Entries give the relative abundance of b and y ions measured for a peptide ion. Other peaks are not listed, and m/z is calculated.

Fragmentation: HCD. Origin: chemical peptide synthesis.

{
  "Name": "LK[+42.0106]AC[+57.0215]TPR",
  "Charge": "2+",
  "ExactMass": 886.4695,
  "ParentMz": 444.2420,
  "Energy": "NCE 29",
  "mz": [175.119,272.172,284.197,355.234,373.219,387.700,533.250,604.287,774.393],
  "relInt": [8.0,8.0,24.0,4.0,6.0,21.0,21.0,100.0,26.0],
  "annotation": ["y(1)","y(2)","b(2)","b(3)","y(3)","y(6)++","y(4)","y(5)","y(6)"]
}

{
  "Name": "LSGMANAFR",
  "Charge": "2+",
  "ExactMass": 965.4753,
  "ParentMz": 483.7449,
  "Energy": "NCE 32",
  "mz": [175.119,201.123,258.145,322.187,355.176,393.224,507.267,578.305,709.345,766.366,853.398],
  "relInt": [11.0,22.0,12.0,5.0,1.0,8.0,22.0,55.0,14.0,100.0,95.0],
  "annotation": ["y(1)","b(2)","b(3)","y(2)","y(6)++","y(3)","y(4)","y(5)","y(6)","y(7)","y(8)"]
}

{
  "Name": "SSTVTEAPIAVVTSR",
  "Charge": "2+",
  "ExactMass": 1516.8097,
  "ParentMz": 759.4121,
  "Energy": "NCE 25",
  "mz": [262.151,276.119,363.199,375.187,421.758,457.277,462.267,476.235,561.336,572.322,605.278,621.856,632.373,672.380,676.315,745.457,842.509,913.547,1042.589,1056.557,1143.637,1242.705],
  "relInt": [1.0,6.0,5.0,9.0,2.0,1.0,9.0,6.0,3.0,2.0,4.0,2.0,5.0,1.0,9.0,2.0,100.0,43.0,29.0,2.0,59.0,5.0],
  "annotation": ["y(2)","b(3)","y(3)","b(4)","y(8)++","y(9)++","y(4)","b(5)","y(5)","y(11)++","b(6)","y(12)++","y(6)","y(13)++","b(7)","y(7)","y(8)","y(9)","y(10)","b(11)","y(11)","y(12)"]
}

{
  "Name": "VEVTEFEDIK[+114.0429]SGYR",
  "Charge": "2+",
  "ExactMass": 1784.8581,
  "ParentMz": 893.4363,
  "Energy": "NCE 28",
  "mz": [175.119,229.118,328.187,338.182,395.204,429.234,482.236,541.267,558.277,614.801,679.323,705.345,724.374,729.847,779.381,834.388,837.458,843.902,949.415,952.485,1062.499,1081.527,1228.596,1304.637,1357.638,1458.686,1557.754],
  "relInt": [8.0,88.0,24.0,3.0,17.0,14.0,45.0,2.0,14.0,9.0,5.0,8.0,49.0,28.0,29.0,7.0,34.0,7.0,8.0,55.0,5.0,73.0,100.0,4.0,52.0,61.0,17.0],
  "annotation": ["y(1)","b(2)","b(3)","y(2)","y(3)","b(4)","y(4)","y(8)++","b(5)","y(9)++","y(10)++","b(6)","y(5)","y(11)++","y(12)++","b(7)","y(6)","y(13)++","b(8)","y(7)","b(9)","y(8)","y(9)","b(10)","y(10)","y(11)","y(12)"]
}

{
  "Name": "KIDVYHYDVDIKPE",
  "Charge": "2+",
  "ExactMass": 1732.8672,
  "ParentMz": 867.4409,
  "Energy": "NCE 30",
  "mz": [148.060,242.186,245.113,357.213,373.208,456.282,486.292,517.751,619.345,624.798,681.340,745.388,746.851,756.404,793.914,803.393,815.415,919.467,978.478,1034.494,1115.537,1133.563,1248.589,1278.600,1361.674,1489.769],
  "relInt": [1.0,5.0,100.0,4.0,12.0,3.0,5.0,2.0,3.0,16.0,4.0,3.0,1.0,8.0,3.0,1.0,1.0,6.0,2.0,6.0,3.0,5.0,14.0,1.0,9.0,5.0],
  "annotation": ["y(1)","b(2)","y(2)","b(3)","y(3)","b(4)","y(4)","b(8)++","b(5)","b(10)++","b(11)++","b(12)++","y(12)++","b(6)","b(13)++","y(13)++","y(7)","b(7)","y(8)","b(8)","y(9)","b(9)","b(10)","y(10)","b(11)","b(12)"]
}

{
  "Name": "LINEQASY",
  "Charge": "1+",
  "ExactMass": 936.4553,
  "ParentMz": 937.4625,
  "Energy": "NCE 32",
  "mz": [182.081,227.175,269.113,340.150,341.218,468.209,470.261,598.320,669.357],
  "relInt": [15.0,71.0,34.0,17.0,100.0,33.0,70.0,26.0,29.0],
  "annotation": ["y(1)","b(2)","y(2)","y(3)","b(3)","y(4)","b(4)","b(5)","b(6)"]
}

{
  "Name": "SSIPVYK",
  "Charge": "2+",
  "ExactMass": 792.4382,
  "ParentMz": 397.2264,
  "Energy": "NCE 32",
  "mz": [147.113,175.071,253.652,310.176,409.245,506.297,619.381,706.413],
  "relInt": [19.0,18.0,13.0,100.0,14.0,92.0,12.0,3.0],
  "annotation": ["y(1)","b(2)","y(4)++","y(2)","y(3)","y(4)","y(5)","y(6)"]
}

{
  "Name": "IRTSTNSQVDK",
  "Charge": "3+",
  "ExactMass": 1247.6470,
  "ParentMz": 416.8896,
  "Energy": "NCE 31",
  "mz": [147.113,186.124,229.640,262.140,270.192,288.653,361.208,371.240,380.701,458.272,489.267,559.320,568.289,576.299,673.363,690.342,760.395],
  "relInt": [69.0,5.0,5.0,69.0,23.0,9.0,100.0,19.0,31.0,56.0,21.0,62.0,8.0,70.0,58.0,33.0,18.0],
  "annotation": ["y(1)","b(3)++","b(4)++","y(2)","b(2)","y(5)++","y(3)","b(3)","b(7)++","b(4)","y(4)","b(5)","y(10)++","y(5)","b(6)","y(6)","b(7)"]
}

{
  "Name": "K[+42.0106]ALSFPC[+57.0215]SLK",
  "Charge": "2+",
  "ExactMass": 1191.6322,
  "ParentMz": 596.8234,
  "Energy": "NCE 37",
  "mz": [147.113,242.150,260.197,347.229,355.234,442.266,507.260,589.334,604.312,751.381,838.413,951.497,1022.534],
  "relInt": [6.0,52.0,3.0,15.0,26.0,2.0,8.0,2.0,100.0,22.0,32.0,37.0,19.0],
  "annotation": ["y(1)","b(2)","y(2)","y(3)","b(3)","b(4)","y(4)","b(5)","y(5)","y(6)","y(7)","y(8)","y(9)"]
}

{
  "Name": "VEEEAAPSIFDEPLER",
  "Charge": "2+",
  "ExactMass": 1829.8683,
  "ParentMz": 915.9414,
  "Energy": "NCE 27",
  "mz": [175.119,229.118,358.161,487.203,514.298,558.241,601.806,629.278,637.325,643.341,758.368,905.436,926.447,1018.520,1105.552,1202.605,1273.642,1344.679,1473.722,1602.765],
  "relInt": [2.0,8.0,6.0,4.0,8.0,8.0,7.0,12.0,3.0,8.0,5.0,13.0,1.0,3.0,4.0,100.0,17.0,9.0,3.0,2.0],
  "annotation": ["y(1)","b(2)","b(3)","b(4)","y(4)","b(5)","y(10)++","b(6)","y(11)++","y(5)","y(6)","y(7)","b(9)","y(8)","y(9)","y(10)","y(11)","y(12)","y(13)","y(14)"]
}

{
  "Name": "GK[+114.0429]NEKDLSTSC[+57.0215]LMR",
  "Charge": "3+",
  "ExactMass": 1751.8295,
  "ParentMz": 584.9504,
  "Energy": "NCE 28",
  "mz": [175.119,290.141,300.167,306.159,333.657,384.181,393.691,414.210,419.243,450.233,493.749,543.252,544.273,579.274,587.789,605.800,666.306,670.321,671.347,727.342,767.354,786.374,848.411,854.386,899.458,967.470,986.490,1082.497,1174.570],
  "relInt": [13.0,5.0,14.0,14.0,8.0,12.0,15.0,6.0,25.0,25.0,20.0,7.0,7.0,69.0,5.0,10.0,100.0,5.0,7.0,50.0,78.0,33.0,8.0,89.0,28.0,6.0,17.0,11.0,3.0],
  "annotation": ["y(1)","y(4)++","b(2)","y(2)","y(5)++","y(6)++","b(6)++","b(3)","y(3)","b(7)++","b(8)++","b(4)","b(9)++","y(4)","b(10)++","y(10)++","y(5)","y(11)++","b(5)","y(12)++","y(6)","b(6)","y(13)++","y(7)","b(7)","y(8)","b(8)","y(9)","b(10)"]
}

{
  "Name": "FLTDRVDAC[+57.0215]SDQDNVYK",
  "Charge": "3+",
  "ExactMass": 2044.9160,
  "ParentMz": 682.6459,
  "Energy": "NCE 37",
  "mz": [147.113,261.160,310.176,362.207,409.245,424.219,523.287,633.336,638.314,732.404,766.373,785.352,819.347,842.865,847.431,881.400,893.389,918.468,949.931,950.413,968.432,1078.499,1128.463,1165.531,1199.500,1280.558,1314.527,1413.595],
  "relInt": [49.0,27.0,100.0,2.0,13.0,1.0,24.0,8.0,15.0,2.0,16.0,4.0,6.0,2.0,35.0,10.0,23.0,15.0,6.0,7.0,16.0,4.0,4.0,3.0,4.0,4.0,2.0,1.0],
  "annotation": ["y(1)","b(2)","y(2)","b(3)","y(3)","b(7)++","y(4)","b(5)","y(5)","b(6)","y(6)","y(13)++","b(14)++","y(14)++","b(7)","y(7)","y(15)++","b(8)","y(16)++","b(16)++","y(8)","b(9)","y(9)","b(10)","y(10)","b(11)","y(11)","y(12)"]
}

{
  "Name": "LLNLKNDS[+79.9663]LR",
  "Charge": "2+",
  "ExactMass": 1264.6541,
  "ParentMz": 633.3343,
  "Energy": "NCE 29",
  "mz": [175.119,227.175,288.203,341.218,454.302,455.201,520.250,576.792,684.271,811.467,812.366,925.450,1039.493],
  "relInt": [53.0,46.0,71.0,100.0,24.0,7.0,42.0,30.0,22.0,14.0,36.0,27.0,30.0],
  "annotation": ["y(1)","b(2)","y(2)","b(3)","b(4)","y(3)","y(8)++","y(9)++","y(5)","b(7)","y(6)","y(7)","y(8)"]
}

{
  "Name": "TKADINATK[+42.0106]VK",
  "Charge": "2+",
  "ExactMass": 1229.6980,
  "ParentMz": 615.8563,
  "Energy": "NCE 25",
  "mz": [147.113,230.150,246.181,301.187,416.214,416.287,493.269,517.334,529.298,565.332,588.372,643.341,702.414,714.378,815.499,930.525,985.531,1001.563,1084.600],
  "relInt": [7.0,50.0,5.0,13.0,14.0,4.0,3.0,7.0,14.0,16.0,9.0,3.0,29.0,3.0,15.0,28.0,5.0,100.0,8.0],
  "annotation": ["y(1)","b(2)","y(2)","b(3)","b(4)","y(3)","b(9)++","y(4)","b(5)","y(10)++","y(5)","b(6)","y(6)","b(7)","y(7)","y(8)","b(9)","y(9)","b(10)"]
}